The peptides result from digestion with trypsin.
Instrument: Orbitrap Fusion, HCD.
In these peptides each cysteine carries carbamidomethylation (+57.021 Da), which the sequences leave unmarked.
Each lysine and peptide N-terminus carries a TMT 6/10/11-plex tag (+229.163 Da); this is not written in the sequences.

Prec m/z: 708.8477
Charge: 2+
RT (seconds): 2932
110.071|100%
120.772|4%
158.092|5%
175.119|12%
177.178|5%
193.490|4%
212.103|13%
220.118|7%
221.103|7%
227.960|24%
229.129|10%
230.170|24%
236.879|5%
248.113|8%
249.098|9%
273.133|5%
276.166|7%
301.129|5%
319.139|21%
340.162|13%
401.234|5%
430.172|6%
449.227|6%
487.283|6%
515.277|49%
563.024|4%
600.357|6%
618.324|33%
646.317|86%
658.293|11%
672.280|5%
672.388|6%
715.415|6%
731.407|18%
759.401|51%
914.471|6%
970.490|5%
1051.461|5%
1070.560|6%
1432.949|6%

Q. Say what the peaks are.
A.
319.139 → y2
658.293 → y5
401.234 → b2
515.277 → b3
646.317 → b4
759.401 → b5
970.490 → b7
301.129 → y2-18
430.172 → y3-17
487.283 → a3
618.324 → a4
731.407 → a5
212.103 → int. PN
340.162 → int. PNQ
110.071 → imm(H)
230.170 → tag ion

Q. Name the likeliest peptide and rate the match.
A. GNNMIPNQHY 0.99

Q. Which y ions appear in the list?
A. y2 and y5.

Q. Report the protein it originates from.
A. Large ribosomal subunit protein eL13 (RpL13, P41126), residues 4 to 13.

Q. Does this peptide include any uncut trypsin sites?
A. Zero.

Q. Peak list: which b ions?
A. b2, b3, b4, b5 and b7.